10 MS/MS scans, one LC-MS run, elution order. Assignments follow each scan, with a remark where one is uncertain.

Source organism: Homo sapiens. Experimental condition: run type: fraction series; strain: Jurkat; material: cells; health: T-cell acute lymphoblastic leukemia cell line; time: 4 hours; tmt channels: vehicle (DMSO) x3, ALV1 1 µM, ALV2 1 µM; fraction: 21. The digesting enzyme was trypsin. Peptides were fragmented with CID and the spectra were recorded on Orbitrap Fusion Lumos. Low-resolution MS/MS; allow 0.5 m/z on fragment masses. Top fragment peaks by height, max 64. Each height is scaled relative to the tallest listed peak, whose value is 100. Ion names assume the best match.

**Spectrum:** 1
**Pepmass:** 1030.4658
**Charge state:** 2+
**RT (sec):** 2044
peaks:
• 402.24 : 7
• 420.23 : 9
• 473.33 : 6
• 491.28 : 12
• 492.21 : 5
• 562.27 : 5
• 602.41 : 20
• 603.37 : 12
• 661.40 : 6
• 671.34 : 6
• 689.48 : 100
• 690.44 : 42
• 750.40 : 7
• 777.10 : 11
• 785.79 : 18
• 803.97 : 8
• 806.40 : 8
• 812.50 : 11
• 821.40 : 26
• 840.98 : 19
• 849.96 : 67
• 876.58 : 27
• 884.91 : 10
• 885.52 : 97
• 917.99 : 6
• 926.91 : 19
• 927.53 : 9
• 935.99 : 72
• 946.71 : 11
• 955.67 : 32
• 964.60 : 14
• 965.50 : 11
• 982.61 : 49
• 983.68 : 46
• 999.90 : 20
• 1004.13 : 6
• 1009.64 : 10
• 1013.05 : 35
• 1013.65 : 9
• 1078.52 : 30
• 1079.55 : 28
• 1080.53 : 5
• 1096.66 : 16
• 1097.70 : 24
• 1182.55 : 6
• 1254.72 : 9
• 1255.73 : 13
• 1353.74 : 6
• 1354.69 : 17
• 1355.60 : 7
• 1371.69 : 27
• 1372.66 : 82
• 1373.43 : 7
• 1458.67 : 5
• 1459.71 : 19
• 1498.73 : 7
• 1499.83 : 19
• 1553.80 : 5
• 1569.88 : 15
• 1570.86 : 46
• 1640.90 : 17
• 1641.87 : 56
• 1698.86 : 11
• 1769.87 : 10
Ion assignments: 420.23 -> y5, 491.28 -> y6 +A, 562.27 -> y7 +A, 806.40 -> y9 +DE, 1078.52 -> y12 +NGT, 1371.69 -> y15 +PPV, 1458.67 -> y16 +S, 602.41 -> b4, 689.48 -> b5 +S, 982.61 -> b8 +PPV, 1096.66 -> b9 +N, 1254.72 -> b11 +GT, 1498.73 -> b13 +DE, 1569.88 -> b14 +A, 1640.90 -> b15 +A, 402.24 -> y5-H2O, 1353.74 -> y15-H2O, 1354.69 -> y15-NH3, 671.34 -> b5-H2O, 964.60 -> b8-H2O, 661.40 -> a5, 492.21 -> y6 isotope, 690.44 -> b5 isotope, 1355.60 -> y15-NH3 isotope
What it could be:
1) (+229.16)-GEGESPPVNGTDEAAGATGD (confidence 90%)
Monoisotopic mass: 2058.9181 Da
Organism: Homo sapiens

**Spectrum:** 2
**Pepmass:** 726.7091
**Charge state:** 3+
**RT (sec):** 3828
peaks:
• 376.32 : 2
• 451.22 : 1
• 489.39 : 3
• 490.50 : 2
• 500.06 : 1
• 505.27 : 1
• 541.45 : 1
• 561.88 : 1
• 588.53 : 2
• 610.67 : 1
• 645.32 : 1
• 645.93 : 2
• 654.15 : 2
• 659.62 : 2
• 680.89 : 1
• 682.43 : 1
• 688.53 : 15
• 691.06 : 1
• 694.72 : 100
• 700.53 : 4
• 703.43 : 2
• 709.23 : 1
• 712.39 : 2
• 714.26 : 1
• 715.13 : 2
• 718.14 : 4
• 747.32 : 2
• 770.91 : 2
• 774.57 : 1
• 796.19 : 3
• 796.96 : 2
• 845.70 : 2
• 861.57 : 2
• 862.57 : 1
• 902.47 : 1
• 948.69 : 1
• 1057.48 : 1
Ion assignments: 376.32 -> y1 +K(+229.16), 489.39 -> y2 +L, 861.57 -> y6, 654.15 -> b10-H3PO4++, 747.32 -> b12-H3PO4++, 862.57 -> y6 isotope
What it could be:
1) (+229.16)-QNS(+79.97)LHGSFHSADVLK(+229.16) (confidence 90%)
Monoisotopic mass: 2177.1036 Da
Organism: Homo sapiens

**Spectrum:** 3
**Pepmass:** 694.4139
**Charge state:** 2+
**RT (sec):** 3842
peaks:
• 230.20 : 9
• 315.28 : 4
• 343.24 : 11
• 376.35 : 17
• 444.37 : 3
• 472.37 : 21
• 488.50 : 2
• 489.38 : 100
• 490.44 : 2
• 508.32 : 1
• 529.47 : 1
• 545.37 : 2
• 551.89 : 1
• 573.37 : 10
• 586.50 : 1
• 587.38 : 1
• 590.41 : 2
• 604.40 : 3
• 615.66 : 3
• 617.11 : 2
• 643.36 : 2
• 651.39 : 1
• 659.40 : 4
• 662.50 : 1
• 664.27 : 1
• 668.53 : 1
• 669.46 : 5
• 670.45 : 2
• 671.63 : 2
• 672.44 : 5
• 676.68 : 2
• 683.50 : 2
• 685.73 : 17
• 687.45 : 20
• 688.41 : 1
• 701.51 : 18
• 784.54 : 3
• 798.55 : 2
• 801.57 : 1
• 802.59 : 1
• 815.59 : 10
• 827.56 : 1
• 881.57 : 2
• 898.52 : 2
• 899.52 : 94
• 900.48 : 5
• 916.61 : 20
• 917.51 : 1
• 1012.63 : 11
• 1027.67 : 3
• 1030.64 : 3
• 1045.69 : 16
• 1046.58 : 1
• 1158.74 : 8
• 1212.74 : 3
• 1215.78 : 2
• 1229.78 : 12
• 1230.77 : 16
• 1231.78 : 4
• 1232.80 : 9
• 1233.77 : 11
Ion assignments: 376.35 -> y1 +K(+229.16), 489.38 -> y2 +I, 604.40 -> y3 +D, 701.51 -> y4 +P, 815.59 -> y5 +N, 916.61 -> y6 +T, 1045.69 -> y7 +E, 343.24 -> b1 +(+229.16)-L, 472.37 -> b2 +E, 573.37 -> b3 +T, 687.45 -> b4 +N, 784.54 -> b5 +P, 899.52 -> b6 +D, 1012.63 -> b7 +I, 798.55 -> y5-NH3, 1027.67 -> y7-H2O, 669.46 -> b4-H2O, 315.28 -> a1, 444.37 -> a2, 659.40 -> a4, 685.73 -> p-H2O++, 490.44 -> y2 isotope, 688.41 -> b4 isotope, 900.48 -> b6 isotope, 917.51 -> y6 isotope, 1046.58 -> y7 isotope
What it could be:
1) (+229.16)-LETNPDIK(+229.16) (confidence 99%)
Monoisotopic mass: 1386.8124 Da
Organism: Homo sapiens

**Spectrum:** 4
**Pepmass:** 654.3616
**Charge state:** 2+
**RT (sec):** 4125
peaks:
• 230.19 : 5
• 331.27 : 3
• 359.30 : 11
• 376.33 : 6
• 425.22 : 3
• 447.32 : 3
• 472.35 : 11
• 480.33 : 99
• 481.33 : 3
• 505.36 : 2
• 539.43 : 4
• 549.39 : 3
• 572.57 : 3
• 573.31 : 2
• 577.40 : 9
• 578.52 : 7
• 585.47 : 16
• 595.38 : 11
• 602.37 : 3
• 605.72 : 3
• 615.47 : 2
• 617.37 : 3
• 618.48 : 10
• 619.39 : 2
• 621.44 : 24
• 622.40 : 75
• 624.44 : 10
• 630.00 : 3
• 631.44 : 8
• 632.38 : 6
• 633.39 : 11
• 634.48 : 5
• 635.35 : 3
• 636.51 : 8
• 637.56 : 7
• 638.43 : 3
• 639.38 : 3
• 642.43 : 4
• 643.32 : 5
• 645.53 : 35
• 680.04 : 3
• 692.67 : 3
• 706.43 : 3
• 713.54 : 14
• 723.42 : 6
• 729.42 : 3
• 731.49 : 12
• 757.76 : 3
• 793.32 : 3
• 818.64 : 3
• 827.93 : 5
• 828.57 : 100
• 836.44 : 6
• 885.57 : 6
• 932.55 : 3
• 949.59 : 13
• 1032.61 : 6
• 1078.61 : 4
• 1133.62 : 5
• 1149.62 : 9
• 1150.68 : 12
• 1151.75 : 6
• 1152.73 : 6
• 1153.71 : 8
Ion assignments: 480.33 -> y4, 595.38 -> y5 +N(+0.98), 723.42 -> y6 +Q, 836.44 -> y7 +I, 949.59 -> y8 +L, 359.30 -> b1 +(+229.16)-E, 472.35 -> b2 +L, 585.47 -> b3 +I, 713.54 -> b4 +Q, 828.57 -> b5 +N(+0.98), 885.57 -> b6 +G, 1032.61 -> b7 +F, 1133.62 -> b8 +T, 577.40 -> y5-H2O, 706.43 -> y6-NH3, 932.55 -> y8-NH3, 331.27 -> a1, 645.53 -> p-H2O++, 481.33 -> y4 isotope
What it could be:
1) (+229.16)-ELIQN(+0.98)GFTR (confidence 99%)
Monoisotopic mass: 1306.7084 Da
Organism: Homo sapiens

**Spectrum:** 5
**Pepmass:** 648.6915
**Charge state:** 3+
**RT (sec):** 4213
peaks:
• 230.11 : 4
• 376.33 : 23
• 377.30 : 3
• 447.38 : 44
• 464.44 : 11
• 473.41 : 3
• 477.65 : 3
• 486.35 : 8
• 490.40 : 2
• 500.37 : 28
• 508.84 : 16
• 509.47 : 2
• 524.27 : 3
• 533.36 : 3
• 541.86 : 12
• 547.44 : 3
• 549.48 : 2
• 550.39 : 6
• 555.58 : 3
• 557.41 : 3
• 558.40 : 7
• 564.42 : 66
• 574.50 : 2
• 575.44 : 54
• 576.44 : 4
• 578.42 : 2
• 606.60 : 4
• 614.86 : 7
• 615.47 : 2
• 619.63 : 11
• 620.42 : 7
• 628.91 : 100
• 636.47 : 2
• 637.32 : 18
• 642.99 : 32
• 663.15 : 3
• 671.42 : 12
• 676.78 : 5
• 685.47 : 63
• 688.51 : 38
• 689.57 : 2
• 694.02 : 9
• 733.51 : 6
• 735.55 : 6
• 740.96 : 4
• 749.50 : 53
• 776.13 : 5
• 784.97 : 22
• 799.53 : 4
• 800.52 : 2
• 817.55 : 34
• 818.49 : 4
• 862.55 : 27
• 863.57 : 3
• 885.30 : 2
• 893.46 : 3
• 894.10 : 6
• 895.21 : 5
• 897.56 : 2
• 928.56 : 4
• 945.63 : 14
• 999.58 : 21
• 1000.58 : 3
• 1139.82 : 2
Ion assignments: 376.33 -> y1 +K(+229.16), 447.38 -> y2 +A, 575.44 -> y3 +Q, 688.51 -> y4 +L, 817.55 -> y5 +Q(+0.98), 945.63 -> y6 +Q, 541.86 -> y7++ +H, 606.60 -> y8++ +E, 490.40 -> b2 +(+229.16)-FL, 733.51 -> b4 +EN, 862.55 -> b5 +E, 999.58 -> b6 +H, 500.37 -> b6++, 564.42 -> b7++ +Q, 628.91 -> b8++ +Q(+0.98), 685.47 -> b9++ +L, 749.50 -> b10++ +Q, 557.41 -> y3-H2O, 558.40 -> y3-NH3, 671.42 -> y4-NH3, 799.53 -> y5-H2O, 928.56 -> y6-NH3, 464.44 -> y6-H2O++, 619.63 -> b3 or b8-H2O++, 642.99 -> p-H2O+++, 576.44 -> y3 isotope, 689.57 -> y4 isotope, 818.49 -> y5 isotope, 863.57 -> b5 isotope, 1000.58 -> b6 isotope
What it could be:
1) (+229.16)-FLENEHQQ(+0.98)LQAK(+229.16) (confidence 98%)
Monoisotopic mass: 1943.0518 Da
Organism: Homo sapiens

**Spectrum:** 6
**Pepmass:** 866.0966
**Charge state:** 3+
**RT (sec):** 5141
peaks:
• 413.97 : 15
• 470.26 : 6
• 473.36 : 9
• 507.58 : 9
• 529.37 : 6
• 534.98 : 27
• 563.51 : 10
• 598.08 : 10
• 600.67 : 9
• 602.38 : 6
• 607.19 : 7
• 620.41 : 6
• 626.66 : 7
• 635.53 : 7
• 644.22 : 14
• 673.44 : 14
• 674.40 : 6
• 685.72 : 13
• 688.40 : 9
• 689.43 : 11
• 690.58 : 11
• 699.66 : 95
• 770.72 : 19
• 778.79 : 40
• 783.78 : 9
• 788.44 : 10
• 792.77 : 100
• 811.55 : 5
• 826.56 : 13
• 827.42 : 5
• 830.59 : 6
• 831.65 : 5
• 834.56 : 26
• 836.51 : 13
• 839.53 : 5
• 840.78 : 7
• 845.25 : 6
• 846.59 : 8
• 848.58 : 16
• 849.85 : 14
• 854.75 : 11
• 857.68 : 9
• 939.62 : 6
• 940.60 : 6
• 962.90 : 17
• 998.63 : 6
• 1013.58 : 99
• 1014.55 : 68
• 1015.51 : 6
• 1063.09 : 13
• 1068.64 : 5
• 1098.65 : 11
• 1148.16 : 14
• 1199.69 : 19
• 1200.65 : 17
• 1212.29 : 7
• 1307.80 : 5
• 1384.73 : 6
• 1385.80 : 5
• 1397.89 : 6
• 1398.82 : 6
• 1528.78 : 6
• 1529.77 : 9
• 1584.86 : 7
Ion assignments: 473.36 -> y4, 602.38 -> y5 +E, 673.44 -> y6 +A, 788.44 -> y7 +D, 1013.58 -> y9 +PQ, 507.58 -> y9++, 1199.69 -> y10 +W, 600.67 -> y10++, 1384.73 -> y12 +GQ, 1528.78 -> y14 +GS, 529.37 -> b3 +(+229.16)-TVV, 689.43 -> b4 +C(+57.02), 826.56 -> b5 +H, 413.97 -> b5++, 939.62 -> b6 +L, 470.26 -> b6++, 1068.64 -> b7 +E, 534.98 -> b7++, 563.51 -> b8++ +G, 635.53 -> b10++ +SG, 1397.89 -> b11 +Q, 699.66 -> b11++, 792.77 -> b12++ +W, 962.90 -> b15++ +PQD, 690.58 -> b11-H2O++, 674.40 -> y6 isotope, 827.42 -> b5 isotope, 1014.55 -> y9 isotope, 1200.65 -> y10 isotope, 1385.80 -> y12 isotope, 1398.82 -> b11 isotope
What it could be:
1) (+229.16)-TVVC(+57.02)HLEGSGQWPQDAEAVQR (confidence 99%)
Monoisotopic mass: 2595.2703 Da
Organism: Homo sapiens

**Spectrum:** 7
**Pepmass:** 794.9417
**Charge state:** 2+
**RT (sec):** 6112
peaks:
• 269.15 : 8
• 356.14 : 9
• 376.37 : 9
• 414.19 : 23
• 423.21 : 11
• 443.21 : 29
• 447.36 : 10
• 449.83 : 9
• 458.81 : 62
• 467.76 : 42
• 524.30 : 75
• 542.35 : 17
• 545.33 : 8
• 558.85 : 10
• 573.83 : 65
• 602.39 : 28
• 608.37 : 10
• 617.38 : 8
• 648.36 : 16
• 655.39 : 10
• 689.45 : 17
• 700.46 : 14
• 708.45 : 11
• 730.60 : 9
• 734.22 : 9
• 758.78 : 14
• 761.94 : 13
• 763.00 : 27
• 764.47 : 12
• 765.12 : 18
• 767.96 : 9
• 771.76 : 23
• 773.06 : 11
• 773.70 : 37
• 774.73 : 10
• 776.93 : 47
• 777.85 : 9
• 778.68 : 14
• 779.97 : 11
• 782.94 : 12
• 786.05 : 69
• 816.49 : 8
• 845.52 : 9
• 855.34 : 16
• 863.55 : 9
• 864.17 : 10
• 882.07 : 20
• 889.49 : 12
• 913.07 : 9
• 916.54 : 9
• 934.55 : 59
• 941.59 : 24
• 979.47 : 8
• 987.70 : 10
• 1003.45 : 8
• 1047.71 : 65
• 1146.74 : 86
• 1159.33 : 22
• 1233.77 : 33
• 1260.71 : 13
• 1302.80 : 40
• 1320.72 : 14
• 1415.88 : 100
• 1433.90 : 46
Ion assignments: 269.15 -> y2 +LH, 356.14 -> y3 +S, 443.21 -> y4 +S, 542.35 -> y5 +V, 655.39 -> y6 +L, 987.70 -> y10, 1260.71 -> y13 +SSV, 602.39 -> b4, 689.45 -> b5 +S, 863.55 -> b7 +SS, 934.55 -> b8 +A, 1047.71 -> b9 +L, 1146.74 -> b10 +V, 1233.77 -> b11 +S, 617.38 -> b11++, 1320.72 -> b12 +S, 1433.90 -> b13 +L, 524.30 -> y5-H2O, 708.45 -> y7-H2O, 845.52 -> b7-H2O, 916.54 -> b8-H2O, 1302.80 -> b12-H2O, 1415.88 -> b13-H2O, 786.05 -> p-H2O++
What it could be:
1) (+229.16)-VSSVSSSALVSSLH (confidence 99%)
Monoisotopic mass: 1587.8671 Da
Organism: Homo sapiens

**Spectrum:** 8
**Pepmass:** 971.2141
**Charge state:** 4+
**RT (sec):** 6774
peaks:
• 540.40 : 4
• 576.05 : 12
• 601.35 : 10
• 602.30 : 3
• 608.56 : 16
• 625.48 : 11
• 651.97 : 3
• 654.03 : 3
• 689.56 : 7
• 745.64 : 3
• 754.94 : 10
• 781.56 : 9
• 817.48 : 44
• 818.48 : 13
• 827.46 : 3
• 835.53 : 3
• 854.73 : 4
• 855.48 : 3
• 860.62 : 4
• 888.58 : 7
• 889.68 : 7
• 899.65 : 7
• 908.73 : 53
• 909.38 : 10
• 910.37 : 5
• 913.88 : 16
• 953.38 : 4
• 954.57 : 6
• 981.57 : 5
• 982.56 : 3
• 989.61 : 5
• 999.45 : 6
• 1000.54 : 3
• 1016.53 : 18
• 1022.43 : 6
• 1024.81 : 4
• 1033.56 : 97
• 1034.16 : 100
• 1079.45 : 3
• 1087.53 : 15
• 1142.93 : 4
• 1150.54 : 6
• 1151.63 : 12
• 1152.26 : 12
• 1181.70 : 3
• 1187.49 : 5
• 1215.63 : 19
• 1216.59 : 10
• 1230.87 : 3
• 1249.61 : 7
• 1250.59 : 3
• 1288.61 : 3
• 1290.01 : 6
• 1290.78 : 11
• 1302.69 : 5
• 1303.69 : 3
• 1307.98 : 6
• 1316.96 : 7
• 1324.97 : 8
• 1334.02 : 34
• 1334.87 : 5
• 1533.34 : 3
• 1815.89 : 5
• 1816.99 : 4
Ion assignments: 817.48 -> y7, 888.58 -> y8 +A, 989.61 -> y9 +T, 1215.63 -> y11 +PE, 608.56 -> y11++, 1302.69 -> y12 +S, 651.97 -> y12++, 1815.89 -> y17, 908.73 -> y17++, 1087.53 -> y18++ +K(+229.16), 1151.63 -> y19++ +E, 1187.49 -> y20++ +A, 1230.87 -> y21++ +S, 1316.96 -> y23++ +GD, 1016.53 -> y27+++, 835.53 -> b5, 1079.45 -> b7 +DE, 1150.54 -> b8 +A, 576.05 -> b8++, 1249.61 -> b9 +V, 625.48 -> b9++, 754.94 -> b12++ +GDS, 1033.56 -> b15++ +AEK(+229.16), 1334.02 -> b21++, 818.48 -> y7 isotope, 1216.59 -> y11 isotope, 1250.59 -> b9 isotope, 1303.69 -> y12 isotope, 1816.99 -> y17 isotope
What it could be:
1) (+229.16)-EDEMTDEAVGDSAEK(+229.16)PPTFASPETAPEVETSR selected as M+1 (confidence 90%)
Monoisotopic mass: 3879.8250 Da
Organism: Homo sapiens

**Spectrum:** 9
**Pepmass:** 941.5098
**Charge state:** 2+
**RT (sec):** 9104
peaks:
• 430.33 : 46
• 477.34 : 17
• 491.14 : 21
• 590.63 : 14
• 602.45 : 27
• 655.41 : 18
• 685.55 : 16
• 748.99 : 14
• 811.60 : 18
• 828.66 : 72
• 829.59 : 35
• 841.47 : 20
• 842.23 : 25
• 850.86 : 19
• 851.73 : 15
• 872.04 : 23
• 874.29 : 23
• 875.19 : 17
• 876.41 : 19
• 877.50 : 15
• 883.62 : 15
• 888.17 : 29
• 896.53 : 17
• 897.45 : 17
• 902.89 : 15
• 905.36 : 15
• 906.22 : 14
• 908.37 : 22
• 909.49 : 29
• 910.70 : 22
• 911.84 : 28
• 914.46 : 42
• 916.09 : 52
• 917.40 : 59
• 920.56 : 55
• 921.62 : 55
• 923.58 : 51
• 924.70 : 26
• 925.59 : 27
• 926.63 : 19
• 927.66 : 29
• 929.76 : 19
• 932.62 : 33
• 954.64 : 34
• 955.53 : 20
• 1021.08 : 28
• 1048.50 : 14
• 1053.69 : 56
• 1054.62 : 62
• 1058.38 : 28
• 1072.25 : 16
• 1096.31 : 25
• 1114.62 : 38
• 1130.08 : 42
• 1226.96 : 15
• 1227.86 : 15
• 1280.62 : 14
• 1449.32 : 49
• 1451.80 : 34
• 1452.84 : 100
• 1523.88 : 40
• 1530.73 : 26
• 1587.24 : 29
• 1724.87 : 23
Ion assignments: 602.45 -> y5, 828.66 -> y7 +PE, 927.66 -> y8 +V, 1451.80 -> y13, 430.33 -> b2 +(+229.16)-EA, 655.41 -> b4 +PQ, 841.47 -> b6 +GE, 954.64 -> b7 +L, 1053.69 -> b8 +V, 811.60 -> y7-NH3, 829.59 -> y7 isotope, 955.53 -> b7 isotope
What it could be:
1) (+229.16)-EAPQGELVPEAWGLR selected as M+1 (confidence 70%)

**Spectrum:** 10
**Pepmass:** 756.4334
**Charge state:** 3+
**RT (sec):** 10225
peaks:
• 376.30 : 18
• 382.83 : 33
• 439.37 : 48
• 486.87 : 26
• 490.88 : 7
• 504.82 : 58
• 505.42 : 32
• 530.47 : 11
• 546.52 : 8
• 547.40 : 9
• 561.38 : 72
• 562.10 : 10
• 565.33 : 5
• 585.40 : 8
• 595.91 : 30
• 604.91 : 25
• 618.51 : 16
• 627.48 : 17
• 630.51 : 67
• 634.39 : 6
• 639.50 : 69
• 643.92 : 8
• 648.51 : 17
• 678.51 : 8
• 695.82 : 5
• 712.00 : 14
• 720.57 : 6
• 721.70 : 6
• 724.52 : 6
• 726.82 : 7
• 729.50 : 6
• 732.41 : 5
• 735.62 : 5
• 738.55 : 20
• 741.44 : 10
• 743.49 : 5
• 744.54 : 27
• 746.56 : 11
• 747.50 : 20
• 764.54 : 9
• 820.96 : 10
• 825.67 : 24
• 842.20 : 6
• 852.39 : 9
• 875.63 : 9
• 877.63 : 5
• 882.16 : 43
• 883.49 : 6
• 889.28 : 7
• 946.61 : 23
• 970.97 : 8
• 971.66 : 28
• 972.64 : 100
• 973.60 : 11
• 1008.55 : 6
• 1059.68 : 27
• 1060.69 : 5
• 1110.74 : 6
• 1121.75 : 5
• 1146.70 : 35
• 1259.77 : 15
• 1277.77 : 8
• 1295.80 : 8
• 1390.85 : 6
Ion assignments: 376.30 -> y1 +K(+229.16), 505.42 -> y2 +Q(+0.98), 618.51 -> y3 +I, 746.56 -> y4 +Q, 875.63 -> y5 +E, 972.64 -> y6 +P, 486.87 -> y6++, 1059.68 -> y7 +S, 530.47 -> y7++, 1146.70 -> y8 +S, 1259.77 -> y9 +L, 630.51 -> y9++, 1390.85 -> y10 +M, 695.82 -> y10++, 820.96 -> y12++ +HL, 627.48 -> b4, 764.54 -> b5 +H, 382.83 -> b5++, 877.63 -> b6 +L, 439.37 -> b6++, 1008.55 -> b7 +M, 504.82 -> b7++, 1121.75 -> b8 +L, 561.38 -> b8++, 604.91 -> b9++ +S, 1295.80 -> b10 +S, 648.51 -> b10++, 825.67 -> b13++ +PEQ, 882.16 -> b14++ +I, 946.61 -> b15++ +Q(+0.98), 729.50 -> y4-NH3, 743.49 -> y11-H2O++, 747.50 -> b5-NH3, 595.91 -> b9-H2O++, 1277.77 -> b10-H2O, 639.50 -> b10-H2O++, 973.60 -> y6 isotope, 1060.69 -> y7 isotope
What it could be:
1) (+229.16)-ANIVHLMLSSPEQIQ(+0.98)K(+229.16) (confidence 99%)
Monoisotopic mass: 2266.2761 Da
Organism: Homo sapiens